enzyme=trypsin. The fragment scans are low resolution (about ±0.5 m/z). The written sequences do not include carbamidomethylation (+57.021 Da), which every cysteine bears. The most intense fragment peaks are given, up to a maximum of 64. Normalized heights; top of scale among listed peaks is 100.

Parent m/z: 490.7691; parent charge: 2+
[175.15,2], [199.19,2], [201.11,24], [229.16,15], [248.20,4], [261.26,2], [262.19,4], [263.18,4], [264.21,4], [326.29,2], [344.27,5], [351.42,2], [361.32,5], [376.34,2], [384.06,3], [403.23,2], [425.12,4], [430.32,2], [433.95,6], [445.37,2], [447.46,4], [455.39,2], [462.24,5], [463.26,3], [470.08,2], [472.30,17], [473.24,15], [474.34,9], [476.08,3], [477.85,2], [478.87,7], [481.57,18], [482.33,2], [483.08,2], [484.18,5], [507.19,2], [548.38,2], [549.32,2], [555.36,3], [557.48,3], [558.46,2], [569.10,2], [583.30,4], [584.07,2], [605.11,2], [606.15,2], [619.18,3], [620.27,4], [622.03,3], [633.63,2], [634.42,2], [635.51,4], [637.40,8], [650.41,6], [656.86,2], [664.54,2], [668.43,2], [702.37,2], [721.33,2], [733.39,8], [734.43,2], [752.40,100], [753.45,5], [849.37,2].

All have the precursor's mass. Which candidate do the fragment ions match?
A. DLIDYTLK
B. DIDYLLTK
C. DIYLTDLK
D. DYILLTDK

Chosen: B (DIDYLLTK).

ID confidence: secure
Peak identities:
mz,ion
201.11,a2
229.16,b2
248.20,y2
361.32,y3
474.34,y4
481.57,precursor-H2O²⁺
620.27,b5
637.40,y5
733.39,b6
752.40,y6
753.45,y6 13C